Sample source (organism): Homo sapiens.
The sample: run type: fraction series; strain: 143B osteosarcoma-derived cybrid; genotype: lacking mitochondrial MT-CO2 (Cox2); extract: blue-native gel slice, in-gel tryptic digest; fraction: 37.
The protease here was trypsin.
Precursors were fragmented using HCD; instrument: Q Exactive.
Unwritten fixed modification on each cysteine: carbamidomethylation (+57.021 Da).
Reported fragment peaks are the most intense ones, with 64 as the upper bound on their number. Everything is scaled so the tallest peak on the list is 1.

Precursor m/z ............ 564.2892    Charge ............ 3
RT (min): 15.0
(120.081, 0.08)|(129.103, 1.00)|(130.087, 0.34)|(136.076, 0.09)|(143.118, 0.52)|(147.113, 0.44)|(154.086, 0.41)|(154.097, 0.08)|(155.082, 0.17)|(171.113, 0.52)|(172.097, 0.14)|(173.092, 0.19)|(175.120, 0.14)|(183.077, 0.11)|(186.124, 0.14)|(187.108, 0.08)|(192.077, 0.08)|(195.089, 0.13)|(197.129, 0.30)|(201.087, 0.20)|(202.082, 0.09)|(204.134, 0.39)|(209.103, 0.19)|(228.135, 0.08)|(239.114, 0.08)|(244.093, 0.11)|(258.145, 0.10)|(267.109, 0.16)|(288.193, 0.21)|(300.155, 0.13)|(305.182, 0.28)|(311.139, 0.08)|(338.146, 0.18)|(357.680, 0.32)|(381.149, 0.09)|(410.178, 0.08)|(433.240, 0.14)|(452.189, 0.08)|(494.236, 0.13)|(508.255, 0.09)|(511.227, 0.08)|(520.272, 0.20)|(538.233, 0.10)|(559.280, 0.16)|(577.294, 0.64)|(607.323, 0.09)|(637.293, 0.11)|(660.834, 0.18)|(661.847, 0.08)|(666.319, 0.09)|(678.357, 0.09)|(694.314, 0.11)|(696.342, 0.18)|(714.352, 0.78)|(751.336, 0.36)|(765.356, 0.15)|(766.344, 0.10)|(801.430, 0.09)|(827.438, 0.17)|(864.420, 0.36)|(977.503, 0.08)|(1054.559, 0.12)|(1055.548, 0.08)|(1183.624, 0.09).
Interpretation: VAEAHENIIHGSGATGK
Match probability: 99%
Alternatives: -
Chemical formula: C71H115N23O25
Calculated mass: 1689.8434 Da
Share of listed intensity explained: 75%
Species: Homo sapiens
Residues whose order the peaks leave open: V1-A2, G13-A14
Peak identities:
(120.081, 0.08) (?)|(129.103, 1.00) (y1-H2O)|(130.087, 0.34) (y1-NH3)|(136.076, 0.09) (?)|(143.118, 0.52) (a2)|(147.113, 0.44) (y1)|(154.086, 0.41) (?)|(154.097, 0.08) (?)|(155.082, 0.17) (int. AT-H2O)|(171.113, 0.52) (b2)|(172.097, 0.14) (?)|(173.092, 0.19) (int. AT)|(175.120, 0.14) (?)|(183.077, 0.11) (int. AE-H2O)|(186.124, 0.14) (y2-H2O)|(187.108, 0.08) (y2-NH3)|(192.077, 0.08) (?)|(195.089, 0.13) (int. HG)|(197.129, 0.30) (?)|(201.087, 0.20) (int. AE)|(202.082, 0.09) (int. GSG)|(204.134, 0.39) (y2)|(209.103, 0.19) (int. AH)|(228.135, 0.08) (int. NI)|(239.114, 0.08) (int. HE-CO)|(244.093, 0.11) (int. EN)|(258.145, 0.10) (?)|(267.109, 0.16) (int. HE)|(288.193, 0.21) (?)|(300.155, 0.13) (b3)|(305.182, 0.28) (y3)|(311.139, 0.08) (?)|(338.146, 0.18) (int. EAH)|(357.680, 0.32) (y8++)|(381.149, 0.09) (int. HEN)|(410.178, 0.08) (?)|(433.240, 0.14) (y5)|(452.189, 0.08) (int. AHEN)|(494.236, 0.13) (int. HENI)|(508.255, 0.09) (b5)|(511.227, 0.08) (?)|(520.272, 0.20) (y6)|(538.233, 0.10) (?)|(559.280, 0.16) (y7-H2O)|(577.294, 0.64) (y7)|(607.323, 0.09) (?)|(637.293, 0.11) (b6)|(660.834, 0.18) (y13++)|(661.847, 0.08) (?)|(666.319, 0.09) (?)|(678.357, 0.09) (?)|(694.314, 0.11) (?)|(696.342, 0.18) (?)|(714.352, 0.78) (y8)|(751.336, 0.36) (b7)|(765.356, 0.15) (?)|(766.344, 0.10) (?)|(801.430, 0.09) (?)|(827.438, 0.17) (y9)|(864.420, 0.36) (b8)|(977.503, 0.08) (b9)|(1054.559, 0.12) (y11)|(1055.548, 0.08) (?)|(1183.624, 0.09) (?).